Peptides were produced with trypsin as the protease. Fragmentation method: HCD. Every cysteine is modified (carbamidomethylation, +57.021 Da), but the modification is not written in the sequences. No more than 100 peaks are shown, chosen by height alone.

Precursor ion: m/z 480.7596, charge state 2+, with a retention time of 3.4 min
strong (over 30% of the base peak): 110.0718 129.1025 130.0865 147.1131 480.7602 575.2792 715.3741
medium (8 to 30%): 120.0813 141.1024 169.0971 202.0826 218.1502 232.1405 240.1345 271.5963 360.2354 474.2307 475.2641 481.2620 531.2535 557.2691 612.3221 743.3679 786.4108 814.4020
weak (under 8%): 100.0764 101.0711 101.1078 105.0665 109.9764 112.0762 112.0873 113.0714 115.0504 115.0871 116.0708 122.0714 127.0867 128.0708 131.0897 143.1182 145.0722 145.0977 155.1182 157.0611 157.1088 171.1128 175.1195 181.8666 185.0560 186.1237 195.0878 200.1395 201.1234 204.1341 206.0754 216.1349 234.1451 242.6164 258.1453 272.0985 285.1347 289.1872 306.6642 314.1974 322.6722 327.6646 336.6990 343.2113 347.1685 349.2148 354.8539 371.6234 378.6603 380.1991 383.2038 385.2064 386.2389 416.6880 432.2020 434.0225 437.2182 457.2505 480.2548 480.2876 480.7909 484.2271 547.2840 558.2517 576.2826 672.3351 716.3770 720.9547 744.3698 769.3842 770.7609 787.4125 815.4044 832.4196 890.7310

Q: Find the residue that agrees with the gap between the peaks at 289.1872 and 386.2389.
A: Difference 97.0517, in line with proline (P) (residue mass 97.0528).

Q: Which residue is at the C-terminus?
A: Lysine (K)

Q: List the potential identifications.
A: {"RTSETPAAK": "secure, 99%"}

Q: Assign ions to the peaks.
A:
* 101.1078 = imm K
* 112.0873 = imm R-NH3
* 129.1025 = y1-H2O
* 130.0865 = y1-NH3
* 131.0897 = y1-NH3+i
* 147.1131 = y1
* 200.1395 = y2-H2O
* 201.1234 = y2-NH3
* 218.1502 = y2
* 240.1345 = PAA internal
* 289.1872 = y3
* 327.6646 = b6-H2O^2
* 386.2389 = y4
* 474.2307 = b4
* 480.7602 = parent^2
* 481.2620 = parent^2+i
* 547.2840 = a5
* 557.2691 = b5-H2O
* 558.2517 = b5-NH3
* 575.2792 = b5
* 576.2826 = b5+i
* 672.3351 = b6
* 715.3741 = a7
* 716.3770 = a7+i
* 743.3679 = b7
* 744.3698 = b7+i
* 786.4108 = a8
* 787.4125 = a8+i
* 814.4020 = b8
* 815.4044 = b8+i

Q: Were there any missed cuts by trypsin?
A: Missed after R1; count 1.

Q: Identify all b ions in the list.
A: b4, b5, b6, b7 and b8.

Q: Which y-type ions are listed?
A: y1, y2, y3 and y4.